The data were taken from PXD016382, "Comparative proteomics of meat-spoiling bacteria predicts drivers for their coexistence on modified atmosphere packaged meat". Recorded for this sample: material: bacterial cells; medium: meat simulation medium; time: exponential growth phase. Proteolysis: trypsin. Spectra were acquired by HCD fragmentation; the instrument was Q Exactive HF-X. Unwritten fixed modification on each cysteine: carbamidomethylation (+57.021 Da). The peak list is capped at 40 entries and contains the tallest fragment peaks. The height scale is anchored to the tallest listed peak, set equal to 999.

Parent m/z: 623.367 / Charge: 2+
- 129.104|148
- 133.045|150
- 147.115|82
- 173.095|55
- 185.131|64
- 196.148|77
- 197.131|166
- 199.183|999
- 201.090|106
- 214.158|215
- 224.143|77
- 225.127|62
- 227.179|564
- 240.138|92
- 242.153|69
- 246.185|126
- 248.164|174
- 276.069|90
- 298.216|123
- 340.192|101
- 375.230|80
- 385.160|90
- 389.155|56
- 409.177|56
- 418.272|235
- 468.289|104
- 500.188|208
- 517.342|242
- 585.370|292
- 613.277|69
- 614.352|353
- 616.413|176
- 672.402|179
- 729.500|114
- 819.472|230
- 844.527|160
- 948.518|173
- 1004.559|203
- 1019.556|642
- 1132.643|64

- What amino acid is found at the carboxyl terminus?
  Valine, symbol V.

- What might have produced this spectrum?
  LLAEFSPIEKV
Certainty: 0.99

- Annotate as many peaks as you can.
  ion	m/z
int. AE-CO	173.095
int. LA	185.131
a2+	199.183
int. AE	201.090
b2+	227.179
y2+	246.185
b3+	298.216
int. PIE	340.192
y3+	375.230
int. PIEK	468.289
y5+	585.370
y6+	672.402
y7+	819.472
y8+	948.518
y9+	1019.556
y10+	1132.643
Probably mixed in: QLCDLVVGLTK, charge 2, m/z 623.36; its peaks: y1+ 147.115, b2+ 242.153, y2+ 248.164, y4+ 418.272, y5+ 517.342, y6+ 616.413, y7+ 729.500, y8+ 844.527, y9+ 1004.559